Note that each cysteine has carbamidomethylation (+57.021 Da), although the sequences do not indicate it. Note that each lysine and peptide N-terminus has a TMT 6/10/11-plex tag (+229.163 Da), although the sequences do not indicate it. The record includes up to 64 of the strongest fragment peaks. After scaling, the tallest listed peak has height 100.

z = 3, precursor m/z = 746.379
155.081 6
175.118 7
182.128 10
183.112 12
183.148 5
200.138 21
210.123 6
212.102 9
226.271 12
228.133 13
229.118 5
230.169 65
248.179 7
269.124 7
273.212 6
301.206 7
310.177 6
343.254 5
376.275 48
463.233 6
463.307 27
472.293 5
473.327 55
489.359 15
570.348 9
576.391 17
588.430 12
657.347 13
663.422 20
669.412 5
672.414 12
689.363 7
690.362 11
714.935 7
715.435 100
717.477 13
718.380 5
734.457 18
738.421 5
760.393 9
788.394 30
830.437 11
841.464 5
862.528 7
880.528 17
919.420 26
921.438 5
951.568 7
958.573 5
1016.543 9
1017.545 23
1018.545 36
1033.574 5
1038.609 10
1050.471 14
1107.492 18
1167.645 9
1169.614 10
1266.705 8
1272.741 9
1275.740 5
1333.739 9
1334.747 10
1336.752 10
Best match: QQGGGMMMGPGGGGAASLSK
Match probability: 0.99
Elemental formula: C86[13C]8H159N25[15N]2O29S3 | Backbone bonds with an ion: 12 of 19 | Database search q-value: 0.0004 | Species: Homo sapiens | Observed mass: 2236.115 Da | Residues the ladder does not order: Q1-G5, G14-A15
Explained peaks: cleaved tag at 230.169 | y1 at 376.275 | b6 at 788.394 | y2 at 463.307 | b7 at 919.420 | y4 at 663.422 | y5 at 734.457 | b9 at 1107.492 | y3 at 576.391 | b8 at 1050.471 | b5 at 657.347 | a6 at 760.393 | GPG internal at 212.102 | y10-NH3 at 1016.543 | GPGG internal at 269.124 | y7 at 862.528 | y10 at 1033.574

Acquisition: Source species: Homo sapiens. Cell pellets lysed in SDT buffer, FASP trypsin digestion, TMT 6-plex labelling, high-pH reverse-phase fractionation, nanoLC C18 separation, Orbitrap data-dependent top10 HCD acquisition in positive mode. Recorded for this sample: strain: SaOS-2; material: osteosarcoma cells; tmt mix: MST4 overexpression and empty vector control, three replicates each. Enzyme used for proteolysis: trypsin. Fragmentation: HCD; instrument: Orbitrap Fusion.